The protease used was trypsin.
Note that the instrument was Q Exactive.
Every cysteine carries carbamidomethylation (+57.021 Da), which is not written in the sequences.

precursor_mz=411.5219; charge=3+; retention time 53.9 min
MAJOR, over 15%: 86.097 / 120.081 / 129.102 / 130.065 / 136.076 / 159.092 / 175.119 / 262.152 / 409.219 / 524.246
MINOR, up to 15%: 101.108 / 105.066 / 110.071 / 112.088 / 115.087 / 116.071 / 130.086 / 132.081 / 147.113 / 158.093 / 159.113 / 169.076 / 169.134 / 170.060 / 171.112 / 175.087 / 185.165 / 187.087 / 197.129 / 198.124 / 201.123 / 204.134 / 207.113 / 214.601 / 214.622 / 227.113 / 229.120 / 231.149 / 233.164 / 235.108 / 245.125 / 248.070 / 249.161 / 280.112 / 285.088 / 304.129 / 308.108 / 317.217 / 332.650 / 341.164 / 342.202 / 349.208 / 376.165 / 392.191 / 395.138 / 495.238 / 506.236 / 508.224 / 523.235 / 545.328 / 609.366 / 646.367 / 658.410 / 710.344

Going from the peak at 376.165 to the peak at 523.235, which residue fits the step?
For a gap of 147.070, the match is phenylalanine (F), with residue mass 147.068.

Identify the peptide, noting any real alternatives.
KSCFWDFSR
How sure: 99%

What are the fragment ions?
175.119 = y1 | 262.152 = y2 | 409.219 = y3 | 524.246 = y4 | 376.165 = b3 | 523.235 = b4 | 158.093 = y1-17 | 245.125 = y2-17 | 392.191 = y3-17 | 506.236 = y4-18 | 198.124 = b2-18 | 101.108 = a1 | 495.238 = a4 | 207.113 = int FS-28 | 235.108 = int FS | 248.070 = int SC | 280.112 = int CF-28 | 308.108 = int CF | 395.138 = int SCF | 112.088 = immonium R-17 | 120.081 = immonium F | 159.092 = immonium W